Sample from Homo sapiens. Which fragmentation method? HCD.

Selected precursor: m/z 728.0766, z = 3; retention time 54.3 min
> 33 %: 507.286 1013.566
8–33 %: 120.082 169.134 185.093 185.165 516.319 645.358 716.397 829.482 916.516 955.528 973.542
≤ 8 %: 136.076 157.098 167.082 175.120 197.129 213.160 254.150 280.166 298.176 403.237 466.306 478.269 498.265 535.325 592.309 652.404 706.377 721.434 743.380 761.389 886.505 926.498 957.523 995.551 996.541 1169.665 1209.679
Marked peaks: 175.120 [y(1) +R] | 403.237 [y(3) +VE] | 516.319 [y(4) +I] | 645.358 [y(5) +E] | 716.397 [y(6) +A] | 829.482 [y(7) +L] | 916.516 [y(8) +S] | 1013.566 [y(9) +P] | 507.286 [y(9)++] | 1209.679 [y(11) +PV] | 213.160 [b(2) +LV] | 466.306 [b(5) +GPV] | 652.404 [b(7) +SV] | 886.505 [b(9) +SF] | 973.542 [b(10) +S] | 1169.665 [b(12) +PV] | 995.551 [y(9)-H2O] | 996.541 [y(9)-NH3] | 535.325 [b(6)-H2O] | 721.434 [b(8)-H2O] | 955.528 [b(10)-H2O] | 185.165 [a(2)] | 157.098 [int(VG)] | 167.082 [int(SP-H2O)] | 169.134 [int(PV-CO)] | 185.093 [int(SP)] | 197.129 [int(PV)] | 254.150 [int(VGP)] | 280.166 [int(PSL-H2O)] | 298.176 [int(PSL)] | 120.082 [immonium F]
Plausible peptides:
1) LVGPVSVSFSPVPSLAEIVER, probability 99%
Elemental formula: C100H164N24O30
Calculated mass: 2181.2045 Da
Backbone bonds with an ion: 13 of 20
Taxon: Homo sapiens